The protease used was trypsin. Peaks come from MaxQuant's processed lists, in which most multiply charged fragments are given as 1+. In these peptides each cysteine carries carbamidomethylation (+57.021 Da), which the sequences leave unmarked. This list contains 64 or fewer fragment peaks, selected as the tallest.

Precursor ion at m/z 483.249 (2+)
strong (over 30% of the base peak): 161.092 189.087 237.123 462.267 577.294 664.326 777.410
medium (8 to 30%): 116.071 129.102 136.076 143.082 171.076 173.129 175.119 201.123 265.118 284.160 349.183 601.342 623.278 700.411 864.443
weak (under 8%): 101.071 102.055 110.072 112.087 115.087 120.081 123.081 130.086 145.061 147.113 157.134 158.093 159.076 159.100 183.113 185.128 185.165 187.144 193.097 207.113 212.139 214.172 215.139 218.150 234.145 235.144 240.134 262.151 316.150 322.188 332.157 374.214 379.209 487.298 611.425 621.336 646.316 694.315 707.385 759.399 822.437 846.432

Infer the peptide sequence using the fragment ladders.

The neutral mass of the precursor (m/z 483.249, 2+) is 964.483 Da.

y series, read from the C-terminus, starting from water plus a proton (19.018):
y1 175.119: +156.101 = R
y2 262.151: +87.032 = S
y3 349.183: +87.032 = S
y4 462.267: +113.084 = L/I
y5 577.294: +115.027 = D
y6 664.326: +87.032 = S
y7 777.410: +113.084 = L/I
y8 864.443: +87.033 = S
From the last y ion to the intact peptide (MH+): 101.05 = T

Match: TSLSDLSSR, calculated mass 964.483 Da. The steps do not tell L from I, so the letters chosen there are not shown by the ladders.

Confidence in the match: very strong
Assignments: 112.087 imm(R-NH3), 158.093 y(1)-NH3, 161.092 a(2), 171.076 b(2)-H2O, 173.129 internal SL-CO, 175.119 y(1), 183.113 internal SL-H2O, 189.087 b(2), 201.123 internal SL, 262.151 y(2), 284.160 b(3)-H2O, 316.150 internal LSD, 332.157 y(3)-NH3, 349.183 y(3), 462.267 y(4), 577.294 y(5), 646.316 y(6)-H2O, 664.326 y(6), 759.399 y(7)-H2O, 777.410 y(7), 846.432 y(8)-H2O, 864.443 y(8)